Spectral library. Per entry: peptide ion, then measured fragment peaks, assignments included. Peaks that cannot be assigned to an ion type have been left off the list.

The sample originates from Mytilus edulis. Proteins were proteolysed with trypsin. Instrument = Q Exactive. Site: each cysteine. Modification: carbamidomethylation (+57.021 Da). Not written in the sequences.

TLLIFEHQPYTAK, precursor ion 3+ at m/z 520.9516
110.071:16 = Imm-H
120.081:27 = Imm-F
129.102:47 = y1-H2O
130.086:16 = y1-NH3
136.075:20 = Imm-Y
147.113:22 = y1
187.144:100 = a2
199.180:29 = internal LL-CO
215.139:31 = b2
218.149:13 = y2
227.174:14 = internal LL
266.125:10 = internal HQ
560.775:13 = y9^2+
579.312:39 = y5
673.855:10 = y11^2+
689.358:9 = y6-H2O
690.345:16 = y6-NH3
844.435:13 = y7
1120.531:16 = y9
ID confidence: 0.99